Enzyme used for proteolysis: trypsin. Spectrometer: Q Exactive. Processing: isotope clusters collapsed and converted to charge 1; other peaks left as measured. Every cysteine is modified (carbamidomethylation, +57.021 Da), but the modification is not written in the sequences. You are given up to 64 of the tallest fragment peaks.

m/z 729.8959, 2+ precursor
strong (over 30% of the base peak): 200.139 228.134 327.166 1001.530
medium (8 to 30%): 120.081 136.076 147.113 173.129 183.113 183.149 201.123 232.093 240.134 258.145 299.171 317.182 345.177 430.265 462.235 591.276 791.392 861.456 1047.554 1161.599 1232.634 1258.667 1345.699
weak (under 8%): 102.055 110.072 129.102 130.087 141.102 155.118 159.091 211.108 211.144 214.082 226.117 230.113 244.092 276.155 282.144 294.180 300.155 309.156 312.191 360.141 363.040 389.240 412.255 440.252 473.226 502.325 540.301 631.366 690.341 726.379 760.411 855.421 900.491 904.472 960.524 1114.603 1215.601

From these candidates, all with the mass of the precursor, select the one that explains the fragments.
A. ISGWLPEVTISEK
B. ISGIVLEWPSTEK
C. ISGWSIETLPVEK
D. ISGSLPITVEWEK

Option D: ISGSLPITVEWEK. b and y ions matched in the spectrum: 6 for A, 6 for B, 6 for C and 14 for D.

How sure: 99%
Marked peaks:
y8 1001.530
b4-H2O 327.166
b4 345.177
a2 173.129
b2 201.123
y6 791.392
b3-H2O 240.134
y12 1345.699
y1 147.113
b2-H2O 183.113
internal SGS 232.093
a4 317.182
y3 462.235
y11 1258.667
y4 591.276
internal LP-CO 183.149
b3 258.145
y9 1114.603
internal PITVE 540.301
y1-H2O 129.102
y2 276.155
internal LP 211.144
internal SGS-H2O 214.082
y5 690.341
y1-NH3 130.087
y7 904.472
internal PITVEW 726.379
internal PIT-H2O 294.180
internal PIT 312.191
Imm-E 102.055
b5-H2O 440.252
Imm-W 159.091